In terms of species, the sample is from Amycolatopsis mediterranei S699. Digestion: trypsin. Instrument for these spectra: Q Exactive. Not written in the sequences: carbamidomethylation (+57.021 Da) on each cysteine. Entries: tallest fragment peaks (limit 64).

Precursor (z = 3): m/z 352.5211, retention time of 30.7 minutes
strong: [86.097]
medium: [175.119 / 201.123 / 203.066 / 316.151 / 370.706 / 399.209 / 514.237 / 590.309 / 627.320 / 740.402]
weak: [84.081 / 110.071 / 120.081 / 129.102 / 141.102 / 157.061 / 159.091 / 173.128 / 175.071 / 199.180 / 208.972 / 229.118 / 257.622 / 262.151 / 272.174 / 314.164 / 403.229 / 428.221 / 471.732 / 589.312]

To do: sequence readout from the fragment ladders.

Precursor m/z 352.5211, charge 3+, neutral mass 1054.541 Da.

y series, C-terminal residue first, counted from water plus a proton (19.018):
y1 175.119: +156.101 = R
y2 262.151: +87.032 = S
y3 399.209: +137.058 = H
y4 514.237: +115.028 = D
y5 627.320: +113.083 = L/I
y6 740.402: +113.082 = L/I
Last y ion to whole peptide (MH+): 315.15 = residues not identified by this step

Reading from the N-terminal end, the b series starts at a proton (1.007):
b2 201.123: +200.116 = a gap consistent with L/I + S, or T + V
b3 316.151: +115.028 = D

The steps fix {200.116}DLLDHSR, where a mass stands for residues that they leave open. Mass does not tell L from I, so L stands for either.

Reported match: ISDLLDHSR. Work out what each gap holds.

200.116: IS, 200.116 by calculation
Calculated mass 1054.541 Da; observed 1054.541 Da.

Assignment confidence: 0.99
Fragment ions:
y1	175.12
y2	262.15
y3	399.21
y4	514.24
y4^2	257.62
y5	627.32
y5^2	314.16
y6	740.40
y6^2	370.71
y7^2	428.22
y8^2	471.73
b2	201.12
b3	316.15
a2	173.13
internal SD-CO	175.07
internal SD	203.07
internal DL	229.12
Imm-L/I	86.10
Imm-H	110.07